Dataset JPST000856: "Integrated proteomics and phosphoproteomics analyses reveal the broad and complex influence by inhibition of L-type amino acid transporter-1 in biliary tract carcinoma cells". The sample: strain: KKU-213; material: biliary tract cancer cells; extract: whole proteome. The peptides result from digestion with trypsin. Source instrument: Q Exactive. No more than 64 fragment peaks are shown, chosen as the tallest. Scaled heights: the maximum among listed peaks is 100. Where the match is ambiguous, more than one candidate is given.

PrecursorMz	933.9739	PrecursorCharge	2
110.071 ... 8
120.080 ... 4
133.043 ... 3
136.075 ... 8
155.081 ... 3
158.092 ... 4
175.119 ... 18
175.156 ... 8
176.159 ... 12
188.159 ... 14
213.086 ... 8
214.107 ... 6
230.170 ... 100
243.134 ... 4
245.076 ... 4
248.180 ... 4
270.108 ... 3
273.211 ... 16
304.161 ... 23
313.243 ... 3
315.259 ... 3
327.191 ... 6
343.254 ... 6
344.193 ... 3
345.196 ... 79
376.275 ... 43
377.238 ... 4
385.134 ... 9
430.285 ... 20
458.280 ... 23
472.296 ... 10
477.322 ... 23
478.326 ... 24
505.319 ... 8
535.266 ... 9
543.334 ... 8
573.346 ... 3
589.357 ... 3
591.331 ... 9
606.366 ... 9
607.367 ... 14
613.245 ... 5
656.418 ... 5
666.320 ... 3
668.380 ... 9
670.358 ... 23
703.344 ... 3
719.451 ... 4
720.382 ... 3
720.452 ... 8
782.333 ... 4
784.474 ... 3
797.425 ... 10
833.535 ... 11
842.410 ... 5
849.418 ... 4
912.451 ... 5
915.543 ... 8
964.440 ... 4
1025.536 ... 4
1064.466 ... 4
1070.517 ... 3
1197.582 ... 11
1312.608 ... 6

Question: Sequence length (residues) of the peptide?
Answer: A total of 12 residues.

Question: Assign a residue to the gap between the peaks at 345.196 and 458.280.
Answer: The residue matching the gap of 113.084 is leucine or isoleucine (L/I), residue mass 113.084.

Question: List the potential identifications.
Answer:
1) (tmt)-DLPN(deam)GDIDEYEK(tmt)	99%

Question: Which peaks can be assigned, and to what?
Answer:
- 136.075: immonium Y
- 230.170: tag ion
- 270.108: internal PN(deam)G
- 345.196: b1
- 376.275: y1
- 385.134: internal PN(deam)GD
- 430.285: a2
- 458.280: b2
- 505.319: y2
- 613.245: internal PN(deam)GDID
- 668.380: y3
- 670.358: b4
- 797.425: y4
- 842.410: b6
- 912.451: y5
- 1025.536: y6
- 1070.517: b8
- 1197.582: y8
- 1312.608: y9

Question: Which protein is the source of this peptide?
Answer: ATP-dependent RNA helicase DDX50 (DDX50, Q9BQ39), residues 95 to 106.